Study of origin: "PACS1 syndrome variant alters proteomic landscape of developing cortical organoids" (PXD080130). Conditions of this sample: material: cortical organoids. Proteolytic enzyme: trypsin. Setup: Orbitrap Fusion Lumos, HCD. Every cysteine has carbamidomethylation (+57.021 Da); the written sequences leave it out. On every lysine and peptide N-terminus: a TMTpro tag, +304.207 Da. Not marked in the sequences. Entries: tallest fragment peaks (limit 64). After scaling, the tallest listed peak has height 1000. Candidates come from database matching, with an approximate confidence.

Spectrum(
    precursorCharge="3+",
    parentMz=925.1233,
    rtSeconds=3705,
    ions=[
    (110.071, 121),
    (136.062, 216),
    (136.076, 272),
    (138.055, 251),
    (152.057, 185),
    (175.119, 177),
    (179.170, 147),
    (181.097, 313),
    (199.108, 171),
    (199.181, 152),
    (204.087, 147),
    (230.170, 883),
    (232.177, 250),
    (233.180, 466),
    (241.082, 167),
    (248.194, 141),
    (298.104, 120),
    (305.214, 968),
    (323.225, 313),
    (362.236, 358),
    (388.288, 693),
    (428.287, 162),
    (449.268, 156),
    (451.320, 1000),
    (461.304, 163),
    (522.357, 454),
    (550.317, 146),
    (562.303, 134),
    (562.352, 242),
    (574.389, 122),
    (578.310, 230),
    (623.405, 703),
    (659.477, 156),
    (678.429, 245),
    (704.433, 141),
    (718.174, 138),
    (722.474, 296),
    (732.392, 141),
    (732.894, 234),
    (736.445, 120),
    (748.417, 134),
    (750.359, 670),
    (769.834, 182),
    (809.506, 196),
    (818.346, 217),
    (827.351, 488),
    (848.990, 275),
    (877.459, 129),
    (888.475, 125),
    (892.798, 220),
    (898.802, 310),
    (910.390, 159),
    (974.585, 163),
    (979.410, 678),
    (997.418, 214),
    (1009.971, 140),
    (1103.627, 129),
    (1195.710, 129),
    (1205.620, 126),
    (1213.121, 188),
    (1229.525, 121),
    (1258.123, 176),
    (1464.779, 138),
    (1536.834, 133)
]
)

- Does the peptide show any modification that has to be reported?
  Yes, list phosphorylation on S7.

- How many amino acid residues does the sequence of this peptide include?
  17 residues long.

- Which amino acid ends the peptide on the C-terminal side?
  Residue: lysine (K).

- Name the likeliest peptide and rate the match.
  GSEGDCS[+79.9663]PEDKNSVTAK (99%)

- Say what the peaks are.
    451.320 y1 +K
  522.357 y2 +A
  623.405 y3 +T
  722.474 y4 +V
  809.506 y5 +S
  678.429 y7^2+ +KN
  848.990 y10^2+ +PED
  362.236 b1 +G
  449.268 b2 +S
  578.310 b3 +E
  750.359 b5 +GD
  910.390 b6 +C
  979.410 b7-H3PO4
  550.317 a3
  888.475 internal PEDKN
  305.214 whole tag

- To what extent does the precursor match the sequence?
  Taking 925.1226 as the calculated m/z, the error equals +0.8 ppm.